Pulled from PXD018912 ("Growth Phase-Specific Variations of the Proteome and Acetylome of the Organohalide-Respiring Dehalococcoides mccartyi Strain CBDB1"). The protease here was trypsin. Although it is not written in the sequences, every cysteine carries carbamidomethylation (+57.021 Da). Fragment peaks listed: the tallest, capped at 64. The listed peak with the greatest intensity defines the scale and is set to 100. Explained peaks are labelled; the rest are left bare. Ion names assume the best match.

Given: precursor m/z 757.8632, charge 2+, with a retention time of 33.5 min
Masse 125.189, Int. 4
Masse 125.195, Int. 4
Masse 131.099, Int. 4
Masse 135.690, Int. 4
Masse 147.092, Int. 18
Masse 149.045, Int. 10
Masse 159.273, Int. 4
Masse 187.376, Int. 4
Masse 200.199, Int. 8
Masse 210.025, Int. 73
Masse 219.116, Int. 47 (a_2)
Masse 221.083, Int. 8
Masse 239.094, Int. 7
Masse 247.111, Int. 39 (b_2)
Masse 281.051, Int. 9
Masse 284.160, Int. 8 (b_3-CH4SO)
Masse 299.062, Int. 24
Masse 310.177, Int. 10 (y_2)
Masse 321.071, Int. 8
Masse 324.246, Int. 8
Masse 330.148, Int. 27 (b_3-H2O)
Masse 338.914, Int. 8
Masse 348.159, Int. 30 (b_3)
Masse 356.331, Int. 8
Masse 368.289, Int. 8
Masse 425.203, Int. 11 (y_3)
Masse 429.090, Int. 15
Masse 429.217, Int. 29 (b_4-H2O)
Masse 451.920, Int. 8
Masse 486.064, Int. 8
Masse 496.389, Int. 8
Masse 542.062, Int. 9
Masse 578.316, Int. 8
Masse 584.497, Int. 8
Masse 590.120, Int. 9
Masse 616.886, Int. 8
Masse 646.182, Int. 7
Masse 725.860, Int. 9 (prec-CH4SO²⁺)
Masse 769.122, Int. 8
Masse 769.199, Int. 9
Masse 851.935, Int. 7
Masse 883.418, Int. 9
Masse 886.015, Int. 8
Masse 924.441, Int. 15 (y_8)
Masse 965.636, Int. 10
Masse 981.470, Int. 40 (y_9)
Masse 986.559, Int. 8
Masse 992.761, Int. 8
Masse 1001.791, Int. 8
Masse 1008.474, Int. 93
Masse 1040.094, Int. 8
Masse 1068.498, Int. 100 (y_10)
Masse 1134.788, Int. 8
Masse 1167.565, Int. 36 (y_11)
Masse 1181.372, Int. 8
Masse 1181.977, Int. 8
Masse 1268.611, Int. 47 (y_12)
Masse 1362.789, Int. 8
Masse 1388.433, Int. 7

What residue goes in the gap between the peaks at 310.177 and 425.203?
The gap is 115.026, which matches aspartate (D), residue mass 115.027.

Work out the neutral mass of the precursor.
1513.712 Da, from (m/z − 1.00728) × 2.

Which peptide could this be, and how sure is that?
M(ox)VTVSGGQNTVDYK
Match confidence: 99%
Alternative assignments: none

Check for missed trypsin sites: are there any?
None were missed.

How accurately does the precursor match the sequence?
The m/z should be 757.8614 in theory, so the error is +2.4 ppm.

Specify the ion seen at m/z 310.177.
The annotation at m/z 310.177 is y_2, which stands for the last 2 residues (YK), charge 1+.

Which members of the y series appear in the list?
y2, y3, y8, y9, y10, y11 and y12.